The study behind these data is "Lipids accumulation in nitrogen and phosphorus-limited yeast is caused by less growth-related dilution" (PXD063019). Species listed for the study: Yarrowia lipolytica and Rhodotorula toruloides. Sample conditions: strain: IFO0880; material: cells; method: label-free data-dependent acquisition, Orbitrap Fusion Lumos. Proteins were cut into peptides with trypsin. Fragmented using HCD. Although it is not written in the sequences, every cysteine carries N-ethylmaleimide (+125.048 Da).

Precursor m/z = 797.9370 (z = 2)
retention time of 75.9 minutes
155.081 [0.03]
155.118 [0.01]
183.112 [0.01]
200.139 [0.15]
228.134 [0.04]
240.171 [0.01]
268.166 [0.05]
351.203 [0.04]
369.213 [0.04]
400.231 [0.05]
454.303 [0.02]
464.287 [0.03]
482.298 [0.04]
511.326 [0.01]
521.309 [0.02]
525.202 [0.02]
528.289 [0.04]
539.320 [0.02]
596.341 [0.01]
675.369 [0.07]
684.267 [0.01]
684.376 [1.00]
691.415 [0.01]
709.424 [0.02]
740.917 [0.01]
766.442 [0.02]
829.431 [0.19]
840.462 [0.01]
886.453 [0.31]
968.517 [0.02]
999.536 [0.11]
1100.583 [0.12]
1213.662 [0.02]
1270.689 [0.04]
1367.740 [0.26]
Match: NIPGLTLGPGFGAPAGR
Estimated confidence: almost certain, 99%
Mods: none
Molecular formula: C72H115N21O20
Monoisotopic mass: 1593.8627 Da
Mass error: -2.1 ppm
Backbone bonds with an ion: 10 of 16
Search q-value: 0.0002
Protein: Sm protein B (AAT19DRAFT_9599, A0A2T0A2P0)
Location: 123-139
Stretches of unproven order: P9-F11, G12-A13, P14-R17
Peak labels: int. PG (155.081), a2 (200.139), b2 (228.134), int. IPG (268.166), int. PGLT (369.213), y4 (400.231), int. PGLTL (482.298), y6 (528.289), int. PGLTLG (539.320), b6 (596.341), y15(2+) (684.376), b7-18 (691.415), b7 (709.424), y16(2+) (740.917), b8 (766.442), y9 (829.431), y10 (886.453), y11 (999.536), y12 (1100.583), y13 (1213.662), y14 (1270.689), y15 (1367.740)